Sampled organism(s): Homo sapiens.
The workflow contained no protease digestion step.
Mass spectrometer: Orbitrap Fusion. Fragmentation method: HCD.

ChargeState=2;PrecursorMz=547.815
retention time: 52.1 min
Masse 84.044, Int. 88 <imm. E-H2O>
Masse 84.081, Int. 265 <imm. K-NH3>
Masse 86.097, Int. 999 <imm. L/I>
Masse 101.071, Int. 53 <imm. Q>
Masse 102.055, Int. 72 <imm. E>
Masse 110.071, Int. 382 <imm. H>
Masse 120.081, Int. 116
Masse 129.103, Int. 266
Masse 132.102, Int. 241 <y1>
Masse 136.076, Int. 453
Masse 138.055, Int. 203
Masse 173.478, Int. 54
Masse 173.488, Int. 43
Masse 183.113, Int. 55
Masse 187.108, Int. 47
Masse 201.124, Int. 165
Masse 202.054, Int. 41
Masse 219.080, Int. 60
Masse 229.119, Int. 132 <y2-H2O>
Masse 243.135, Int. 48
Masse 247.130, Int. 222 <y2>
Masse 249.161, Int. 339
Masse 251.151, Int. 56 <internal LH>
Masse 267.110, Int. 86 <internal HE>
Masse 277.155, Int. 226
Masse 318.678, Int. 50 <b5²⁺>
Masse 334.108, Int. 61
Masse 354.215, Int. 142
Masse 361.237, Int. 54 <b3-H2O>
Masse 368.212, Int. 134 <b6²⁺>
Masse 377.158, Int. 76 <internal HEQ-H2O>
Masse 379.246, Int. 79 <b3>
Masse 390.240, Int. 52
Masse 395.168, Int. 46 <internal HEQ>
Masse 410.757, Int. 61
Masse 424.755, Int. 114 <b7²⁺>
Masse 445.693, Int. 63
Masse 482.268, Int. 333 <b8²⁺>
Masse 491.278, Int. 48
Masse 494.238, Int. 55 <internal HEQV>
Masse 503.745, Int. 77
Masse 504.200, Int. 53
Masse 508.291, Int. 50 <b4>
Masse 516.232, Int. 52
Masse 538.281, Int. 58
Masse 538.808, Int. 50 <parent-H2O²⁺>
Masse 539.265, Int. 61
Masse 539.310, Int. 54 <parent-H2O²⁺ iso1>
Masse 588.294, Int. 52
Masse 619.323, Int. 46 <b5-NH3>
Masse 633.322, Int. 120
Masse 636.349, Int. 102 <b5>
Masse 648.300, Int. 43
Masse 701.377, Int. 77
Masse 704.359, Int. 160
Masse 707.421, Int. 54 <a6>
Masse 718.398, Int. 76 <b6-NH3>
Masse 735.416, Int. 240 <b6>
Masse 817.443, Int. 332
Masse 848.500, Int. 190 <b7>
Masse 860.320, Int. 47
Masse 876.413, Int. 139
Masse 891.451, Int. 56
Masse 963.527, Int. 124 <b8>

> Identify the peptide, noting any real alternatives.
KLHEQVLDL [confident, 99%]

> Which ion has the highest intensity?
The identity of the m/z 86.097 peak is imm. L/I: the immonium ion of leucine or isoleucine.